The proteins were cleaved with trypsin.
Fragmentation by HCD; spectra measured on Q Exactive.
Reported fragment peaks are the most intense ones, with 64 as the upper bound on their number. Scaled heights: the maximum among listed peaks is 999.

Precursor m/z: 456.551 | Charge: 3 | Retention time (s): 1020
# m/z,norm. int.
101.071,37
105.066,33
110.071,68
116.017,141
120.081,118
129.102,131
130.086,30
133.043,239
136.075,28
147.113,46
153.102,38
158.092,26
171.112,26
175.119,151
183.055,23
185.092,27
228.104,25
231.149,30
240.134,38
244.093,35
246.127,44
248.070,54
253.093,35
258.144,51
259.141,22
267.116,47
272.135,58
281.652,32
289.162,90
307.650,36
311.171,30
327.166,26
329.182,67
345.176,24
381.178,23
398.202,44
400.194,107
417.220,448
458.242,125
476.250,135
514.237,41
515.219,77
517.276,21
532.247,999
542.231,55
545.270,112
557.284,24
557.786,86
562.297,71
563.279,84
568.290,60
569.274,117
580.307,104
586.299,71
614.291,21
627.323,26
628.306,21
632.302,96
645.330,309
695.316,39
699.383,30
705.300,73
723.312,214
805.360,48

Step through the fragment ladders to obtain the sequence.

The 3+ precursor at m/z 456.551 corresponds to a neutral mass of 1366.631 Da.

y ladder, read from the C-terminal end, beginning with water plus a proton (19.018):
y1 175.119: +156.101 = R
y2 289.162: +114.043 = N
y3 417.220: +128.058 = Q
y4 532.247: +115.027 = D
y5 645.330: +113.083 = L/I
y6 805.360: +160.030 = C(+57.02)
Step from the final y ion to the whole peptide (MH+): 562.28 = residues left unassigned

We read the b series from the N-terminus, starting from a proton (1.007):
b2 258.144: +257.137 = a gap (could be E + K, or R + T, in either order)
b3 329.182: +71.038 = A
b4 476.250: +147.068 = F
b5 563.279: +87.029 = S
b6 723.312: +160.033 = C(+57.02)

The steps fix [257.137 Da]AFSC(cam)LDQNR, where a mass stands for residues that they leave open. Read L as L or I.

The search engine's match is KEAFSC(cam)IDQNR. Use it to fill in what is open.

Gap 257.137 -> KE (257.138)
Peptide mass: 1366.630 Da (calculated).

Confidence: 99%
Marked peaks:
  175.119 y1
  289.162 y2
  417.220 y3
  532.247 y4
  645.330 y5
  805.360 y6
  258.144 b2
  329.182 b3
  476.250 b4
  563.279 b5
  723.312 b6
  158.092 y1-NH3
  272.135 y2-NH3
  400.194 y3-NH3
  514.237 y4-H2O
  515.219 y4-NH3
  627.323 y5-H2O
  628.306 y5-NH3
  240.134 b2-H2O
  311.171 b3-H2O
  458.242 b4-H2O
  545.270 b5-H2O
  705.300 b6-H2O
  695.316 a6
  244.093 int DQ
  248.070 int SC(cam)
  101.071 imm(Q)
  120.081 imm(F)
  133.043 imm(C(cam))